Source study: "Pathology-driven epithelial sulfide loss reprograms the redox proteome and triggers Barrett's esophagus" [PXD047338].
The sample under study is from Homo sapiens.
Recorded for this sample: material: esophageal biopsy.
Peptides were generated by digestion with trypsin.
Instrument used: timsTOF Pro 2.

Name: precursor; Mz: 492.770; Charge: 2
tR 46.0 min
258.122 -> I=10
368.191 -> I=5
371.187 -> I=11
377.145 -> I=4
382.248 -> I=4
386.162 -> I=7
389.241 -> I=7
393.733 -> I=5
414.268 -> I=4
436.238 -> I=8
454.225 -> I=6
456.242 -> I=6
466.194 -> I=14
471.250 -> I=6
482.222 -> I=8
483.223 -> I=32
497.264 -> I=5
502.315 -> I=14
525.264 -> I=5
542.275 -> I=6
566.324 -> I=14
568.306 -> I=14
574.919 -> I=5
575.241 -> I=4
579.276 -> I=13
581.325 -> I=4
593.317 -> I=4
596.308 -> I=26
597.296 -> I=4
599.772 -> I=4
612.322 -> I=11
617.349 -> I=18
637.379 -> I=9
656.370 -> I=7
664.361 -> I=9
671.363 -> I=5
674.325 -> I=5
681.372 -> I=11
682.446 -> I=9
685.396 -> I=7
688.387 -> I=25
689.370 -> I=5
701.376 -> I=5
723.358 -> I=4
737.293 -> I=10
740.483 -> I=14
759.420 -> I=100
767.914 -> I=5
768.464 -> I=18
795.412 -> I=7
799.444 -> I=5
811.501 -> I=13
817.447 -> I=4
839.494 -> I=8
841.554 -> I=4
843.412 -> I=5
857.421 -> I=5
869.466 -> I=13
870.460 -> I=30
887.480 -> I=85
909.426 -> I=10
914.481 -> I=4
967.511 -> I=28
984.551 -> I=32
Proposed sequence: PQAADLLEK - near certain
Backbone bonds with an ion: 6 of 8 | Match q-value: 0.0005 | Protein match: Mitogen-activated protein kinase 13 (MAPK13, O15264) | Residues: 279-287
Peak assignments: b4 368.19, y3 389.24, b5-NH3 466.19, b5 483.22, y4 502.32, a6 568.31, b6-NH3 579.28, b6 596.31, y5 617.35, y6-NH3 671.36, y6 688.39, y7 759.42, y8-H2O 869.47, y8-NH3 870.46, y8 887.48